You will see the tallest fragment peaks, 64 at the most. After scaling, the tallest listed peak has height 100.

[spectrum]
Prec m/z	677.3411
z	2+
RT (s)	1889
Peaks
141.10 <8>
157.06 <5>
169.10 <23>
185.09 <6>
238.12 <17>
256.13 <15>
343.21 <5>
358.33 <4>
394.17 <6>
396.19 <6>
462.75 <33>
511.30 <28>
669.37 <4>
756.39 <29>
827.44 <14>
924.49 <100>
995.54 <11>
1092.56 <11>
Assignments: y(3)+ +PAR (343.21), y(5)+ +PA (511.30), y(7)+ +SA (669.37), y(8)+ +S (756.39), y(9)+ +A (827.44), y(10)+ +P (924.49), y(10)++ (462.75), y(11)+ +A (995.54), y(12)+ +P (1092.56), b(2)-H2O+ (157.06), internal PA-CO (141.10), internal PA (169.10), internal SP (185.09), internal SPA-H2O (238.12), internal SPA (256.13)
Peptide candidates:
1. SSSPAPASSAPAPAR [99%]
Chemical formula: C56H92N18O21 | Monoisotopic mass: 1352.6684 Da | Precursor error: -0.6 ppm | Matched intensity: 95% | Precursor neutral mass: 1352.668 Da | Residues the ladder does not order: S9-A10, P11-A12, P13-R15

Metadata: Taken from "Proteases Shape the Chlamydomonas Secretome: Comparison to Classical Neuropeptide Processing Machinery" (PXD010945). Sample: Chlamydomonas reinhardtii. Digestion: trypsin. What were the spectra measured on? Orbitrap Fusion.